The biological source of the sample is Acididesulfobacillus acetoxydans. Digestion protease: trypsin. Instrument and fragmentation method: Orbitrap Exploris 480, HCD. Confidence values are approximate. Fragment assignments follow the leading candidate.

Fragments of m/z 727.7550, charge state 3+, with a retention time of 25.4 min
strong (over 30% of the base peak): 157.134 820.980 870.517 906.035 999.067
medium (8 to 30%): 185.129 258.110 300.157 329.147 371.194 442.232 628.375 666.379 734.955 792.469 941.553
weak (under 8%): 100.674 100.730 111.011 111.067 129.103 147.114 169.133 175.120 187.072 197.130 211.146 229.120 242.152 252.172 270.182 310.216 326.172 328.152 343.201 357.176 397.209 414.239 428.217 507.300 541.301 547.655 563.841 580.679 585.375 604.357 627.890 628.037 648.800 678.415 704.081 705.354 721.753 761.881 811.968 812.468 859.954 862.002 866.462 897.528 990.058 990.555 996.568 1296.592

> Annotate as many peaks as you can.
y(1) 175.120
y(5) 585.375
y(9)^2 507.300
y(10)^2 563.841
y(11)^2 627.890
y(12)^2 678.415
y(13)^2 734.955
y(14)^2 792.469
y(15)^2 820.980
y(16)^2 870.517
y(17)^2 906.035
y(18)^2 941.553
y(18)^3 628.037
y(19)^2 999.067
y(19)^3 666.379
b(2) 185.129
b(3) 300.157
b(4) 371.194
b(5) 442.232
b(6) 541.301
y(9)-NH3 996.568
y(15)-H2O^2 811.968
y(15)-NH3^2 812.468
y(16)-NH3^2 862.002
y(17)-NH3^2 897.528
y(19)-H2O^2 990.058
y(19)-NH3^2 990.555
a(2) 157.134
a(4) 343.201
a(5) 414.239
precursor-H2O^3 721.753
int. DA 187.072
int. PI 211.146
int. ID 229.120
int. AAV 242.152
int. DAA 258.110
int. PIV 310.216
int. DAAV 357.176
y(18)^3 M+1 628.375

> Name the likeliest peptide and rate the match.
AIDAAVGDLTKISGQRPIVTR
Confidence in the match: very strong, 99%